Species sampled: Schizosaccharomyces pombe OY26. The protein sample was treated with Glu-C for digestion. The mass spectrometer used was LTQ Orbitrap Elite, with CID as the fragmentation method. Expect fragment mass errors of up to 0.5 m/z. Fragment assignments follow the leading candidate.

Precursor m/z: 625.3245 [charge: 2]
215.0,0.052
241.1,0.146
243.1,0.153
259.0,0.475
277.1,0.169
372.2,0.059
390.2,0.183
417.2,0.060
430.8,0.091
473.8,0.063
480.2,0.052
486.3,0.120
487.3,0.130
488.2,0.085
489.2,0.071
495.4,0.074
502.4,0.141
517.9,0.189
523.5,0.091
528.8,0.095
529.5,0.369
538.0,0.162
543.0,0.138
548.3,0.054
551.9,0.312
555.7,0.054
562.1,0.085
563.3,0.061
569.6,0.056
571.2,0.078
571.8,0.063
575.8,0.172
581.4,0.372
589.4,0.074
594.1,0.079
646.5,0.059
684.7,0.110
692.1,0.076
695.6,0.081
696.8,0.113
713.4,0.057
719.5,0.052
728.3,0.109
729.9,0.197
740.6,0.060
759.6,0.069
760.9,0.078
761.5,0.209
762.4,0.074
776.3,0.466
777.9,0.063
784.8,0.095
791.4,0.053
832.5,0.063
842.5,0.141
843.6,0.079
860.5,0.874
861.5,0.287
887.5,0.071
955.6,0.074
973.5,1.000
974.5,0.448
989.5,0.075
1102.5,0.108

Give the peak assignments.
y2 (277.1) | y3 (390.2) | y4 (489.2) | y8 (887.5) | y10^2 (523.5) | b6 (548.3) | b8 (761.5) | b9 (860.5) | b9^2 (430.8) | b10 (973.5) | b10^2 (487.3) | b9-18 (842.5) | b10-18 (955.6) | a9 (832.5) | y11-18^2 or b11-18^2 (543.0) | y11^2 or b11^2 (551.9) | y11 or b11 (1102.5) | b8 iso1 (762.4) | b9-18 iso1 (843.6) | b9 iso1 (861.5) | b10 iso1 (974.5)

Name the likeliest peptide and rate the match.
  FGSAGKNVVIEE	near certain

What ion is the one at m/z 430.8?
m/z 430.8: b9^2, the first 9 residues (FGSAGKNVV), charge 2+.

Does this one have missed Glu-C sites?
1 skipped, after E11.

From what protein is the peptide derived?
Bifunctional purine biosynthetic protein ADE1 (ade1, P20772), residues 183 to 194.

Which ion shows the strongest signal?
Ion b10 is the peak at m/z 973.5: the first 10 residues (FGSAGKNVVI), charge 1+.